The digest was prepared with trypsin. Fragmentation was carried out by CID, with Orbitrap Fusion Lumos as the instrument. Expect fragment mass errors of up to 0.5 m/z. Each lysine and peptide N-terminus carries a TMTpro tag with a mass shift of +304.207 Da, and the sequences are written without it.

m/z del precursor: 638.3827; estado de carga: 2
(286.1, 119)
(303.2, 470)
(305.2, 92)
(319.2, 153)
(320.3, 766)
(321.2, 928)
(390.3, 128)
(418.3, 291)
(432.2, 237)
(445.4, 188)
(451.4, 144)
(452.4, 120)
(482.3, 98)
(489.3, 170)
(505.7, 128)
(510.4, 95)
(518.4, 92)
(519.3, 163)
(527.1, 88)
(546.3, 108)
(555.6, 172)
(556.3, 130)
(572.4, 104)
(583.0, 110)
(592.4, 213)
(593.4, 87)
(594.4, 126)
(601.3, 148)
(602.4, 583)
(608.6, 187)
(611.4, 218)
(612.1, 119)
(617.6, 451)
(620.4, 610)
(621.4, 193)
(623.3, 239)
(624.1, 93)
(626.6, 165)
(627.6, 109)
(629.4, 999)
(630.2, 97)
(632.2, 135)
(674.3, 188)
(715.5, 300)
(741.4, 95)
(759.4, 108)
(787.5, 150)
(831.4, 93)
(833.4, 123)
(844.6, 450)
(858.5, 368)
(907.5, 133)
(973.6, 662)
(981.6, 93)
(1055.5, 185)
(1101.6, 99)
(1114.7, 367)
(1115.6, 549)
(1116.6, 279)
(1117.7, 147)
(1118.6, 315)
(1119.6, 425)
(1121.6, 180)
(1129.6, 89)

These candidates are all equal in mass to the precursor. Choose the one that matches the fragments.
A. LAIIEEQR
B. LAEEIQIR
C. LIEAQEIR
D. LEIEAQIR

Answer: A
Matching the b and y ions to the spectrum gives 12 for A, 5 for B, 3 for C and 3 for D.

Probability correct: 99%
Ion assignments: y2 (303.2), a1 (390.3), b1 (418.3), y3 (432.2), b2 (489.3), b3 (602.4), prec-H2O^2 (629.4), y5 (674.3), b4 (715.5), y6 (787.5), b5 (844.6), y7 (858.5), b6 (973.6), b7 (1101.6)